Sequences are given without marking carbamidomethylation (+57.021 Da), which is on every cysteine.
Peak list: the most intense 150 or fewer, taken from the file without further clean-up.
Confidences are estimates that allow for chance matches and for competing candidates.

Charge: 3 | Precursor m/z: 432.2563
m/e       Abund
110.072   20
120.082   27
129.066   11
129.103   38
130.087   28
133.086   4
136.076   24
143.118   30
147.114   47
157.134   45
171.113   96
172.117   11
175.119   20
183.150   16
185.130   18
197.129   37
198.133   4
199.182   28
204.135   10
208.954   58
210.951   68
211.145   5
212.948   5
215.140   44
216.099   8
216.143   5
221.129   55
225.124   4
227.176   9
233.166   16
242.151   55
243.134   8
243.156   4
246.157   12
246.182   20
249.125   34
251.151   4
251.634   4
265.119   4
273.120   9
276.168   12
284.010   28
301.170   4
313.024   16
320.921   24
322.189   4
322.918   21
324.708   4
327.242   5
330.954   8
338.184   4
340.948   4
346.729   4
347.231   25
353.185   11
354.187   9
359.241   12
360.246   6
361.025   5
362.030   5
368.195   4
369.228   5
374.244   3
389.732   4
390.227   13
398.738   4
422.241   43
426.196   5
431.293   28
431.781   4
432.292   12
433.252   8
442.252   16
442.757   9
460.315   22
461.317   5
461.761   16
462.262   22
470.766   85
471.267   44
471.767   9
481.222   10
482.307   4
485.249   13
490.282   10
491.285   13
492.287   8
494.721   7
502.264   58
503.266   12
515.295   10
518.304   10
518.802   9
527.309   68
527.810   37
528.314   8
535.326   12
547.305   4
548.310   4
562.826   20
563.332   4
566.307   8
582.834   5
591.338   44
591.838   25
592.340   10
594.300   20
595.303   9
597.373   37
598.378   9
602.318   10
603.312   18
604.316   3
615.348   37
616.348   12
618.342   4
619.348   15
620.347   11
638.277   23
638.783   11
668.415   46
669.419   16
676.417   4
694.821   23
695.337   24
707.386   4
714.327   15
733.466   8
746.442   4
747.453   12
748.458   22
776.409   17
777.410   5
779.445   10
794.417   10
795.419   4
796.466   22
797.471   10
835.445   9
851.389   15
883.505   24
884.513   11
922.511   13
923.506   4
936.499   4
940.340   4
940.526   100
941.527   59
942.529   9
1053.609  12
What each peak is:
- 147.114: y1
- 246.182: y2
- 347.231: y3
- 460.315: y4
- 597.373: y5
- 668.415: y6
- 796.466: y7
- 398.738: y7++
- 883.505: y8
- 442.252: y8++
- 940.526: y9
- 470.766: y9++
- 1053.609: y10
- 527.309: y10++
- 562.826: y11++
- 591.338: y12++
- 171.113: b2
- 242.151: b3
- 835.445: b9
- 129.103: y1-H2O
- 130.087: y1-NH3
- 779.445: y7-NH3
- 389.732: y7-H2O++
- 390.227: y7-NH3++
- 922.511: y9-H2O
- 461.761: y9-H2O++
- 518.304: y10-H2O++
- 143.118: a2
- 129.066: internal GA
- 157.134: internal AL-CO
- 185.130: internal AL
- 197.129: internal LT-H2O
- 215.140: internal LT
- 216.099: internal SQ
- 251.151: internal HL
- 273.120: internal GSQ
- 322.189: internal AHL
- 110.072: immonium H
- 172.117: b2 isotope
- 198.133: internal LT-H2O isotope
- 216.143: internal LT isotope
- 243.156: b3 isotope
- 442.757: y8++ isotope
- 461.317: y4 isotope
- 471.267: y9++ isotope
- 471.767: y9++ 2nd isotope
- 518.802: y10-H2O++ isotope
- 527.810: y10++ isotope
- 528.314: y10++ 2nd isotope
- 563.332: y11++ isotope
- 591.838: y12++ isotope
- 592.340: y12++ 2nd isotope
- 598.378: y5 isotope
- 669.419: y6 isotope
- 797.471: y7 isotope
- 884.513: y8 isotope
- 941.527: y9 isotope
- 942.529: y9 2nd isotope
Interpretation: LGALGSQAHLTVK (99%)
Mods: none
Chemical formula: C57H99N17O17
Monoisotopic mass: 1293.7405 Da
Error: +5.1 ppm
Share of listed intensity explained: 53%
Protein match: Transducin-like enhancer protein 3 (TLE3, Q04726)
Residues: 169-181
Neutral mass: 1293.747 Da

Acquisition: The biological material was derived from Homo sapiens. Fragmentation used: HCD.